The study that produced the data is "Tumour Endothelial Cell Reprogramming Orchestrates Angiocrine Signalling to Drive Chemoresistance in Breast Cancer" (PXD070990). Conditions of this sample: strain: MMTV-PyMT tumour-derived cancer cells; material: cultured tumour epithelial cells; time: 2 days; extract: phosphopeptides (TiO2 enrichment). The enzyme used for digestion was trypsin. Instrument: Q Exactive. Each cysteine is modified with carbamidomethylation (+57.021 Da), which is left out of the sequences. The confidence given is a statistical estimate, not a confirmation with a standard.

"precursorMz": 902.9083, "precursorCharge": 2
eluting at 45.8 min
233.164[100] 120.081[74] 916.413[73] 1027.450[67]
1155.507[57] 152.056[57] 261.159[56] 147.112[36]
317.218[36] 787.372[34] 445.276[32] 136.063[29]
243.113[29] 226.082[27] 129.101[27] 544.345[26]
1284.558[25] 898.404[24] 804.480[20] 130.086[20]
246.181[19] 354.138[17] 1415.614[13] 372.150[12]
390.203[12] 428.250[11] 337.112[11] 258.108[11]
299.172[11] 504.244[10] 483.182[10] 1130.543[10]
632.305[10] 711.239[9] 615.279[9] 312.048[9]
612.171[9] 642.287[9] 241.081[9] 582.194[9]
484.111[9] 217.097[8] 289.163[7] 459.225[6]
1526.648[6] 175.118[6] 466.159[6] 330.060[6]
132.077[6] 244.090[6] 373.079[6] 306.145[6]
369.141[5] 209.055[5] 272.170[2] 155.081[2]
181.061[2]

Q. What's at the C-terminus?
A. Residue: lysine (K).

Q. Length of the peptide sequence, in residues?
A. It has 14 residues.

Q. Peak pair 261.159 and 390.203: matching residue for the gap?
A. The spacing comes out at 129.044. That corresponds to glutamate (E), residue mass 129.043.

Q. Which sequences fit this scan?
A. FLENQEQEY(ph)VQAVK
Assignment confidence: high, 99%

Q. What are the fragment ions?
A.
233.164: a2
120.081: F immonium
916.413: y7
1027.450: y8-NH3
1155.507: y9-H2O
261.159: b2
147.112: y1
317.218: y3
787.372: y6
445.276: y4
226.082: int EN-H2O
129.101: y1-H2O
544.345: y5
1284.558: y10-NH3
898.404: y7-H2O
130.086: y1-NH3
246.181: y2
354.138: int ENQ-H2O
1415.614: y11
372.150: int ENQ
390.203: b3
428.250: y4-NH3
258.108: int QE
299.172: int VQA
504.244: b4
632.305: b5
615.279: b5-NH3
642.287: y10-H2O(2+)
1526.648: y12-H2O
244.090: int EN
373.079: int EY(ph)

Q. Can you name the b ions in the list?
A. b2, b3, b4 and b5.

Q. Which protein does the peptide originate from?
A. Annexin A1 (Anxa1, P10107), residues 13 to 26.

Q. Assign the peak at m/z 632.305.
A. m/z 632.305 is b5: the first 5 residues (FLENQ), charge 1+.

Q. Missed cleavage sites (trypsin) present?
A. It has none.